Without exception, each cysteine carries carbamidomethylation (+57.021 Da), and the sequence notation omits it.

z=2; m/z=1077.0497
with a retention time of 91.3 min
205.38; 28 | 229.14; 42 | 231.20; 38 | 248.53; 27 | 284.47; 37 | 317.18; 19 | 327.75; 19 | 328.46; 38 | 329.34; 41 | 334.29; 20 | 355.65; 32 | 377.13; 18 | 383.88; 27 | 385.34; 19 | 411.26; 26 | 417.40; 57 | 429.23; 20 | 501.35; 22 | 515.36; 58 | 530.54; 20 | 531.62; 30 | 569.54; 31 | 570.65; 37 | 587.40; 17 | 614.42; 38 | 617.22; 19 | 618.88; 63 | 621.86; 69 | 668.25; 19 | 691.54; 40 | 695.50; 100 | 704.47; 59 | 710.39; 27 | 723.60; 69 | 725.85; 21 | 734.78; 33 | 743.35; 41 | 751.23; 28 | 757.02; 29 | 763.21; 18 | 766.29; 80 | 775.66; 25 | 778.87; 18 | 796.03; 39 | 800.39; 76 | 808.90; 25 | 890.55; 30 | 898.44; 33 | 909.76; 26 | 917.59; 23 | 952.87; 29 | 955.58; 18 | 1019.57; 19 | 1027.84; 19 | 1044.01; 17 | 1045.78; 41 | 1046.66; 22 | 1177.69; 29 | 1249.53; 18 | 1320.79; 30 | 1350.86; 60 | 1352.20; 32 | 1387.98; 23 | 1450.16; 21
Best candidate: (+43.01)-NAVTQFVSSMSASADVLALAK 85%
Modifications: carbamylation on the N-terminus
Calculated mass: 2152.0834 Da
Mass error: +0.7 ppm
Matched intensity: 28%
Bonds covered: 10 of 20
Marked peaks:
y5: 515.36
y6: 614.42
y8: 800.39
y11: 1045.78
y14: 1350.86
y15++: 725.85
b2: 229.14
b3: 328.46
b4: 429.23
b6: 704.47
b8: 890.55
y4-NH3: 385.34
b4-H2O: 411.26
b11-H2O: 1177.69
b12-NH3: 1249.53
y11 isotope: 1046.66

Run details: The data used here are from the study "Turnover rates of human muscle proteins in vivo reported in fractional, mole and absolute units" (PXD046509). In terms of species, the sample is from Homo sapiens. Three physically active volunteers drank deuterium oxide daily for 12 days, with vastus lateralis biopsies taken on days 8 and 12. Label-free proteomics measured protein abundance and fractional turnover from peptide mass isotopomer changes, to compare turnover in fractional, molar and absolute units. Muscle homogenised in Triton buffer, soluble fraction FASP trypsin digested, spiked with yeast ADH1; nanoLC C18 90 min gradient, data-dependent HCD MS/MS on Orbitrap Fusion. Sample conditions: material: vastus lateralis muscle; clinical group: healthy, physically active; treatment: daily deuterium oxide (D2O) intake; time: day 8 of D2O intake. Proteolytic enzyme: trypsin. How were the spectra acquired? On Q Exactive HF, using HCD. Fragment tolerance: 0.5 m/z.